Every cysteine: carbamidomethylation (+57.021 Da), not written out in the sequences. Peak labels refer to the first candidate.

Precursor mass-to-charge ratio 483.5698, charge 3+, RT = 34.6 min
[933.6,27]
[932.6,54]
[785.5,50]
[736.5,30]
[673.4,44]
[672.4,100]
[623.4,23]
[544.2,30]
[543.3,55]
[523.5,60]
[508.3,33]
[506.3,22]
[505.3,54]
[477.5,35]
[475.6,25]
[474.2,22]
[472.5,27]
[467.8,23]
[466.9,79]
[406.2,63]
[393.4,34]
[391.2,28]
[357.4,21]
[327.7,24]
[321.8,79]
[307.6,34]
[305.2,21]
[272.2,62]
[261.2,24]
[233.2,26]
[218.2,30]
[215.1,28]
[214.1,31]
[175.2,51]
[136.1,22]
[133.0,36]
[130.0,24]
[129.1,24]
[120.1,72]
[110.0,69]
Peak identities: 175.2 y1+; 406.2 y4+; 543.3 y5+; 272.2 y5++; 672.4 y6+; 785.5 y7+; 393.4 y7++; 932.6 y8+; 466.9 y8++; 523.5 y9++; 218.2 b2+; 305.2 b3+; 327.7 y6-H2O++; 133.0 a1+; 110.0 immonium H; 120.1 immonium F; 673.4 y6+ isotope; 933.6 y8+ isotope
Proposed peptide: CGSVIFLEHGSSR (confidence 0.99)
Mods: only the fixed ones | Theoretical neutral mass: 1447.6878 Da | Mass error: -0.2 ppm | Bond coverage: 9 of 12 | Species: Toxoplasma gondii | Observed mass: 1447.688 Da

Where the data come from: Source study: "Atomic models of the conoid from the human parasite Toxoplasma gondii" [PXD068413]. organism=Toxoplasma gondii. The proteins underwent trypsin digestion. Data acquired on Orbitrap Eclipse. Expect fragment mass errors of up to 0.5 m/z.